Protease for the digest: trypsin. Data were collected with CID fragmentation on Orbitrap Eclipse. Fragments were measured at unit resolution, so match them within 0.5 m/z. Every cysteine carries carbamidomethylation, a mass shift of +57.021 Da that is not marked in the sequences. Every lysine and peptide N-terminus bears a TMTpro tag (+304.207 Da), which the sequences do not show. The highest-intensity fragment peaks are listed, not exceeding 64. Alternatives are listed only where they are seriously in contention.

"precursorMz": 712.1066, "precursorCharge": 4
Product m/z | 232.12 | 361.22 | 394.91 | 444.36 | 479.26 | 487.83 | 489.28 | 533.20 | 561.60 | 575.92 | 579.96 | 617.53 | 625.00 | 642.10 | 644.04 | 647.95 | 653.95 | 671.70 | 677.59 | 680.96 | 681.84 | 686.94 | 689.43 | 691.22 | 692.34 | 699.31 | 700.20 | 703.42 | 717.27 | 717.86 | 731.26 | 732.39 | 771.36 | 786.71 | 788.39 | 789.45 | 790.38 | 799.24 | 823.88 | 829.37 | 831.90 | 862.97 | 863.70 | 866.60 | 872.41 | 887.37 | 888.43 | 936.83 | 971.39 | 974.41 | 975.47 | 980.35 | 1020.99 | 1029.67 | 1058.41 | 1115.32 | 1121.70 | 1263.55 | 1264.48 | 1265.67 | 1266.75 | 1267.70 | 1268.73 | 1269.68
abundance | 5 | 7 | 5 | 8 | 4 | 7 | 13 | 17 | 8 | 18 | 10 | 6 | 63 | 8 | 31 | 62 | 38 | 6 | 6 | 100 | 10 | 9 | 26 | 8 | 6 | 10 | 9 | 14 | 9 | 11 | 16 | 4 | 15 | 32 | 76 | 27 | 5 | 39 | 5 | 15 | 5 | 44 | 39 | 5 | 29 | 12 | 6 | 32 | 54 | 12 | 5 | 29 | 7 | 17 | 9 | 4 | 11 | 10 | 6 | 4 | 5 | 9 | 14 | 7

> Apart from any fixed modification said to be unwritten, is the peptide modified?
No modifications to list.

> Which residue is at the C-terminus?
R (arginine).

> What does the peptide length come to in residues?
Residues: 22.

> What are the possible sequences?
1. LACTHTGIQFYQFSVGNQQEGR: confident

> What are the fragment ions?
232.12 y2, 361.22 y3, 394.91 y7++, 444.36 b5++ or y8++, 487.83 y9++, 489.28 y4 or b2, 579.96 b8++, 625.00 y11++, 644.04 b9++, 717.86 b10++, 731.26 y6, 771.36 y7-NH3 or y13-H2O++, 786.71 y20+++, 788.39 y7, 789.45 y7 isotope, 799.24 b11++, 862.97 b12++, 887.37 y8 or b5, 936.83 b13++, 974.41 y9, 975.47 y9 isotope, 980.35 y17++ or b14++, 1029.67 b15++, 1058.41 b16++, 1115.32 b17++, 1121.70 y10, 1268.73 b9-H2O